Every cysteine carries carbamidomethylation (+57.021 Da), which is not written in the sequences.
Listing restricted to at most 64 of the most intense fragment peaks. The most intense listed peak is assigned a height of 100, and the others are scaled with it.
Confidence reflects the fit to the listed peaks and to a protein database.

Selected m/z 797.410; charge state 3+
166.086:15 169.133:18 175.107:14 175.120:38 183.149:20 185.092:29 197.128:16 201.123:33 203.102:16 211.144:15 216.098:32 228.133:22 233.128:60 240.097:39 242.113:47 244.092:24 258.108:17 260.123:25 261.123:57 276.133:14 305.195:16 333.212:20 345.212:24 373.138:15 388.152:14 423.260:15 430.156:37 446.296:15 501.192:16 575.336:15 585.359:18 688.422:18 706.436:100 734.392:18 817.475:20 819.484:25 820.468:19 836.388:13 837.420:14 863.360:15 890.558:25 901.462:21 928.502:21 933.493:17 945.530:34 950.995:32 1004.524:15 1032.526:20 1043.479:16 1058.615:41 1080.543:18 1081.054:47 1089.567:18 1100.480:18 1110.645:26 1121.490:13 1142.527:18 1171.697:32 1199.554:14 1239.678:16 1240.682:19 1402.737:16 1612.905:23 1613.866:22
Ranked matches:
1. [Acetyl]-SQDGASQFQEVILQELELSVK (confidence 0.99)
PTMs: acetylation on the N-terminus
Chemical formula: C104H168N26O38
Theoretical neutral mass: 2389.2013 Da
Bonds covered: 13 of 20
Protein's organism: Mus musculus
Assigned peaks:
GAS internal: 216.098
b2-18: 240.097
DGA internal: 244.092
b2: 258.108
y3: 333.212
b3: 373.138
b4: 430.156
y4: 446.296
b5: 501.192
y5: 575.336
y6: 688.422
y7: 817.475
b8: 863.360
y8-17: 928.502
y8: 945.530
y9: 1058.615
y10: 1171.697

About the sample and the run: Sample source (organism): Mus musculus. Sample conditions: material: whole brain; genotype: wild type (Grb2 fl/fl control). Peptides were generated by digestion with trypsin. Fragment spectra were generated by HCD and measured on Q Exactive Plus.